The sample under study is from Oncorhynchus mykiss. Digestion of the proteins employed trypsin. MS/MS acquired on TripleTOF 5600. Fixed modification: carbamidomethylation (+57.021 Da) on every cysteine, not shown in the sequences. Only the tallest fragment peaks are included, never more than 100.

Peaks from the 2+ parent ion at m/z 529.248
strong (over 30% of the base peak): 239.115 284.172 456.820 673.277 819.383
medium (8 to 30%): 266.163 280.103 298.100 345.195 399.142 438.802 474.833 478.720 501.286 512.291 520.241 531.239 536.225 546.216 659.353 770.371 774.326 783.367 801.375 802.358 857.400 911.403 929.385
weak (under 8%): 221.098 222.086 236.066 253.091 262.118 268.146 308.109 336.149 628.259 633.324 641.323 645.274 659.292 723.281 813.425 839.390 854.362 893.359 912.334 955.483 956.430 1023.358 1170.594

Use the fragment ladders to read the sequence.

Converting the precursor at m/z 529.248 (2+) to neutral mass gives 1056.481 Da.

y ions read from the C-terminal end; the starting point is water plus a proton (19.018):
y2 284.172: +265.154 = a gap, perhaps H + K
y4 512.291: +228.119 = a gap, perhaps D + L/I, or E + V
y5 659.353: +147.062 = F
y6 819.383: +160.030 = C(+57.02)
y7 956.430: +137.047 = H
MH+ minus the last y ion: 101.06 = T

b ions read from the N-terminal end; the starting point is a proton (1.007):
b2 239.115: +238.108 = a gap, perhaps H + T
b3 399.142: +160.027 = C(+57.02)
b4 546.216: +147.074 = F
b5 659.292: +113.076 = L/I
b6 774.326: +115.034 = D
From: last b ion; to: whole peptide (MH+ - H2O); difference: 265.15 = a gap, perhaps H + K

Together the steps give THCFLD<265.154>, with each open stretch written as its mass. Any L could be I.

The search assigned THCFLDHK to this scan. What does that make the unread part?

HK weighs 265.154, for the gap of 265.154.
The whole peptide comes to 1056.481 Da, against 1056.481 measured.

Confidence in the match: 99%
Assigned peaks:
239.12	b2
253.09	internal DH
266.16	y2-18
284.17	y2
298.10	internal HC
308.11	internal CF
399.14	b3
478.72	y7(2+)
512.29	y4
520.24	parent-18(2+)
546.22	b4
659.29	b5
659.35	y5
774.33	b6
801.38	y6-18
802.36	y6-17
819.38	y6
893.36	b7-18
956.43	y7